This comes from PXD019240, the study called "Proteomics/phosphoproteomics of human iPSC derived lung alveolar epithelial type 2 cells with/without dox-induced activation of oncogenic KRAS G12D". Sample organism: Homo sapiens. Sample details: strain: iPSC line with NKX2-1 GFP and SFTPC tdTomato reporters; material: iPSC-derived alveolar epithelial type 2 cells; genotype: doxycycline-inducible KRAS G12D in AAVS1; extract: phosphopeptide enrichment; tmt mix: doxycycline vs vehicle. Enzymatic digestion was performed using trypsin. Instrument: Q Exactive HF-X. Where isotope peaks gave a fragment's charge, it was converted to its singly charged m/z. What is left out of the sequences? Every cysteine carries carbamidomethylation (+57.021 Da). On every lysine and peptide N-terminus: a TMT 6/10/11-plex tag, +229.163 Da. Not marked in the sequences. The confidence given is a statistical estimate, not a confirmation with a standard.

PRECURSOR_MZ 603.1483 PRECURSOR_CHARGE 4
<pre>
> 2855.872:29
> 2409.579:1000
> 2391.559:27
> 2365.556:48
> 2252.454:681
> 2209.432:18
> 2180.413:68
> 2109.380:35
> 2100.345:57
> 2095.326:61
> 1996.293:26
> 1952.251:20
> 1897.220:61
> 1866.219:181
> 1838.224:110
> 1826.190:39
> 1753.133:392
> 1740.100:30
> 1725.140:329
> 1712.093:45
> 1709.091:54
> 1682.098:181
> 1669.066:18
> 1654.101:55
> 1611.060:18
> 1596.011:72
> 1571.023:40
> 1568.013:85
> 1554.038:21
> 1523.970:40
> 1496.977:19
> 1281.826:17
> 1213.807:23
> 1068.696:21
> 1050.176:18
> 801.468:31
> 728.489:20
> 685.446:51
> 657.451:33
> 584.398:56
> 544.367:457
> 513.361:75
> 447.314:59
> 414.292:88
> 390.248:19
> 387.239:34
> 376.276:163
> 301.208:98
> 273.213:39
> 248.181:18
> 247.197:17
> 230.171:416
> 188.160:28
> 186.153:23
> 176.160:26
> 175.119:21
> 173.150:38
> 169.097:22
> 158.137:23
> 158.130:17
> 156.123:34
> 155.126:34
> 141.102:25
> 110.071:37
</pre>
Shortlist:
  ALVATPGKKGAAIPAK: near certain
Mods: only the fixed ones; Calculated monoisotopic mass: 2408.5654 Da; Precursor error: -0.6 ppm; Taxon: Homo sapiens; Order taken from the database: P6-K8
Fragment ions: 376.28 = y1, 447.31 = y2, 544.37 = y3, 657.45 = y4, 728.49 = y5, 1213.81 = y8, 1725.14 = y11, 1826.19 = y12, 1897.22 = y13, 1996.29 = y14, 2109.38 = y15, 301.21 = b1, 414.29 = b2, 513.36 = b3, 584.40 = b4, 685.45 = b5, 1554.04 = b9, 1611.06 = b10, 1682.10 = b11, 1753.13 = b12, 1866.22 = b13, 273.21 = a1, 1654.10 = a11, 1838.22 = a13, 2409.58 = precursor, 141.10 = PA-CO internal, 169.10 = PA internal, 230.17 = whole tag